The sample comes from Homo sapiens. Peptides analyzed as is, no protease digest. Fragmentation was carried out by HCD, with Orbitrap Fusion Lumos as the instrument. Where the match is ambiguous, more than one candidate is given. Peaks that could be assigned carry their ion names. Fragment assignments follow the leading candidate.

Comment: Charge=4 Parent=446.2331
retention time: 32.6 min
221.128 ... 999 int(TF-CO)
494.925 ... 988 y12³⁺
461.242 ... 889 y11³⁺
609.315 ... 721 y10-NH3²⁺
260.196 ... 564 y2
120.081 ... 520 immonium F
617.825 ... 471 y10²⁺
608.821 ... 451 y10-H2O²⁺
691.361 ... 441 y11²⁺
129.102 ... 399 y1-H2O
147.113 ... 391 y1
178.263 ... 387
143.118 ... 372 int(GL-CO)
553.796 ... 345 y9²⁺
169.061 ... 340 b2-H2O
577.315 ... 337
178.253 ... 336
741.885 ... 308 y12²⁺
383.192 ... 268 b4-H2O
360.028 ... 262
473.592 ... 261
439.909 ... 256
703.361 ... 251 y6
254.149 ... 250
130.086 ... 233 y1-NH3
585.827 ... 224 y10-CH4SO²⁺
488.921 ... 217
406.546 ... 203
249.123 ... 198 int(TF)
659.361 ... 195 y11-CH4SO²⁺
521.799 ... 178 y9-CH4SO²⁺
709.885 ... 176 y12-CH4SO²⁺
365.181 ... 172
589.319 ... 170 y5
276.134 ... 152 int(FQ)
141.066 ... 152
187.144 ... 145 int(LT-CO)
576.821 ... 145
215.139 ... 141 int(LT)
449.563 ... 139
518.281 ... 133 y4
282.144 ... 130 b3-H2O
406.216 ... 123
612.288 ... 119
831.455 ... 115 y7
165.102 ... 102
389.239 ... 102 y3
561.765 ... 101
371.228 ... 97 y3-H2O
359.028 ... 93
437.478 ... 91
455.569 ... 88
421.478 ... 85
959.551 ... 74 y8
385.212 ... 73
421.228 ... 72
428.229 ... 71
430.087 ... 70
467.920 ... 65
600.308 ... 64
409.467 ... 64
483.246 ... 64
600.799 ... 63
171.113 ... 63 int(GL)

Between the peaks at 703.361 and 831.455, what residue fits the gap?
Observed 128.094, residue mass 128.095, matched to lysine (K).

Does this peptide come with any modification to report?
Yes. What should be reported: oxidation on M7.

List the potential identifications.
{"EGLTFQM(ox)KKNAEELK": "firm"}